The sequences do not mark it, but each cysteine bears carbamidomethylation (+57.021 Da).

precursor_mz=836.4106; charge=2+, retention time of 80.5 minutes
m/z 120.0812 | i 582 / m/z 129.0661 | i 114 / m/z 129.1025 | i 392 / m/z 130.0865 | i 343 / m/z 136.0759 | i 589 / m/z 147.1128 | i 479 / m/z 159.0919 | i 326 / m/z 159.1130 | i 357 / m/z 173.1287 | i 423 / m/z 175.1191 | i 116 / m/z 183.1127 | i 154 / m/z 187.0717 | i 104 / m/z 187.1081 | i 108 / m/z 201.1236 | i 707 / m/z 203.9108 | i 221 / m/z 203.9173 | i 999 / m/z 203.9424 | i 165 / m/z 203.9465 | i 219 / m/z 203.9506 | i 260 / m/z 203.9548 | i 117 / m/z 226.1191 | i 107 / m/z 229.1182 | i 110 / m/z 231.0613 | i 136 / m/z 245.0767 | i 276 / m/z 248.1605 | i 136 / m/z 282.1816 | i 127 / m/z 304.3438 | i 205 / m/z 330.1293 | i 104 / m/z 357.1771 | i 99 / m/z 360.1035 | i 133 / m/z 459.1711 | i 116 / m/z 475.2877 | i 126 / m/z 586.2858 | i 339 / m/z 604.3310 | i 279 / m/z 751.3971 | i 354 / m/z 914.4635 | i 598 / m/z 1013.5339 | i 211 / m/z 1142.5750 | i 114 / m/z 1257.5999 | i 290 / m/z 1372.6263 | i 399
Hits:
#1 LSVDDEVYFENLTK, confident, 99%
Modifications: none; Theoretical neutral mass: 1670.8039 Da; Error: +1.6 ppm; Explained intensity: 70%; Bond coverage: 11 of 13; Precursor neutral mass: 1670.807 Da; Stretches of unproven order: L1-S2, N11-L12
Peak annotations: b2 (201.1236) | y7 (914.4635) | imm Y (136.0759) | imm F (120.0812) | y1 (147.1128) | a2 (173.1287) | y11 (1372.6263) | y1-18 (129.1025) | int. SV-28 (159.1130) | y6 (751.3971) | y1-17 (130.0865) | y10 (1257.5999) | y5 (604.3310) | int. DE (245.0767) | y8 (1013.5339) | b2-18 (183.1127) | y2 (248.1605) | int. DD (231.0613) | int. DDE (360.1035) | b3-18 (282.1816) | y4 (475.2877) | int. VDDE (459.1711) | y9 (1142.5750) | int. EV (229.1182) | int. SV (187.1081) | int. VDD (330.1293) | int. ENL (357.1771)

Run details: The digestion used trypsin. Tandem mass spectra were obtained on Q Exactive.